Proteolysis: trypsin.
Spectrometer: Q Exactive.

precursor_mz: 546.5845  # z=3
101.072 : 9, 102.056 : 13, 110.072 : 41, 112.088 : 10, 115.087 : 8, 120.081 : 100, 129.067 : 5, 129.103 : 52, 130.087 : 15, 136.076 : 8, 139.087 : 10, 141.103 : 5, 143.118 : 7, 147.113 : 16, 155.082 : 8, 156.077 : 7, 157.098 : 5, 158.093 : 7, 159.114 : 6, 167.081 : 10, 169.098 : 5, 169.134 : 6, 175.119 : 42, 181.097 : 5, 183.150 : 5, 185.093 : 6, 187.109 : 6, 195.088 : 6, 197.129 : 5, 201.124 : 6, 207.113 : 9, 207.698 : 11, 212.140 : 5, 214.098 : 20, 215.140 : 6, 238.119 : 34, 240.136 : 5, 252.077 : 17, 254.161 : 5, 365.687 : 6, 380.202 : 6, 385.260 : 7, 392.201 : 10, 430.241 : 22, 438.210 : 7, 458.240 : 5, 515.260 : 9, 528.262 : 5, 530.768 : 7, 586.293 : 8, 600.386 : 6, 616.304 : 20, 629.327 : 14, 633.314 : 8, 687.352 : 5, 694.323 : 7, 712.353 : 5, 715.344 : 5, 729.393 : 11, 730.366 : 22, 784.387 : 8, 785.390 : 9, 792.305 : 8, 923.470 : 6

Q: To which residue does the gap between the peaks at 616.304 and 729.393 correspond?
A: The two peaks differ by 113.089; this matches leucine or isoleucine (L/I), residue mass 113.084.

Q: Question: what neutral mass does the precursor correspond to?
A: Evaluating 3 × (m/z − 1.00728) gives 1636.732 Da.

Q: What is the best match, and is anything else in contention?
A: S[Phospho]PAELHGHLGEPASR (confidence 99%)

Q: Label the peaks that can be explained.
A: 175.119 = y1, 430.241 = y4, 616.304 = y6, 729.393 = y7, 923.470 = y9, 530.768 = y10^2+, 687.352 = y13^2+, 158.093 = y1-NH3, 207.113 = y4-NH3^2+, 167.081 = b2-H3PO4, 238.119 = b3-H3PO4, 102.056 = immonium E, 110.072 = immonium H, 112.088 = immonium R-NH3